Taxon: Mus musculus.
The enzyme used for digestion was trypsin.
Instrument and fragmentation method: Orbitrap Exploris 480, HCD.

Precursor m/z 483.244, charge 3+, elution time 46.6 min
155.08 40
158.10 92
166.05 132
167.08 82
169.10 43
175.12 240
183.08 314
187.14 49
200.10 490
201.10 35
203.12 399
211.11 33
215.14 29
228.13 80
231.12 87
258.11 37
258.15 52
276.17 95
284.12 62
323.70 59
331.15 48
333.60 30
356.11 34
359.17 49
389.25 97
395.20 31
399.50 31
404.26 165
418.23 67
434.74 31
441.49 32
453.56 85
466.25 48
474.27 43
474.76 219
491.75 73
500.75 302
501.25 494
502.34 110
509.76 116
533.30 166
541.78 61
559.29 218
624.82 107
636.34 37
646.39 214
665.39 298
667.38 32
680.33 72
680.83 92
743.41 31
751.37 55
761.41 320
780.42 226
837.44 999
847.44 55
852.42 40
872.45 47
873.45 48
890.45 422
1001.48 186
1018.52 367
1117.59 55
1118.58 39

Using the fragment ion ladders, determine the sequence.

The precursor is at m/z 483.244, its charge is 3+, and its neutral mass is 1446.710 Da.

Start at 19.018 (water plus a proton) and follow the y series from the C-terminus:
y1 175.12: +156.10 = R
y2 276.17: +101.05 = T
y3 404.26: +128.09 = K
y4 533.30: +129.04 = E
y5 646.39: +113.09 = L/I
y6 761.41: +115.02 = D
y7 890.45: +129.04 = E
y8 1018.52: +128.07 = Q
y9 1117.59: +99.07 = V
From the last y ion up to MH+: 330.13 = a gap (residues unknown)

b series (read from the N-terminus; start 1.007, a proton):
b2 200.10: +199.09 = tentatively A + Q, order unknown
b3 331.15: +131.05 = M

Combined: {199.09}MVQEDLEKTR. These steps give only the mass of each gap. Mass does not tell L from I, so L stands for either.

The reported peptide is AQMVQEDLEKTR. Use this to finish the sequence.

AQ weighs 199.096, for the gap of 199.09.
Calculated mass 1446.714 Da; observed 1446.710 Da.

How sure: 99%
Peak annotations: {"y1+": 175.12, "y2+": 276.17, "y3+": 404.26, "y4+": 533.30, "y5+": 646.39, "y5++": 323.70, "y6+": 761.41, "y7+": 890.45, "y8+": 1018.52, "y8++": 509.76, "y9+": 1117.59, "y9++": 559.29, "y10++": 624.82, "b2+": 200.10, "b3+": 331.15, "y4-H2O++": 258.15, "y6-H2O+": 743.41, "y7-H2O+": 872.45, "y7-NH3+": 873.45, "y8-NH3+": 1001.48, "y8-H2O++": 500.75, "y8-NH3++": 501.25, "y11-NH3++": 680.33, "b2-NH3+": 183.08, "internal-MV-CO": 203.12, "internal-VQ": 228.13, "internal-MV": 231.12, "internal-QE": 258.11, "internal-QMV": 359.17, "b2+ M+1": 201.10, "y11-NH3++ M+1": 680.83}
Likely also present: KGDYITIR (2+), giving y3+ 389.25, y4+ 502.34, y6+ 780.42, y7+ 837.44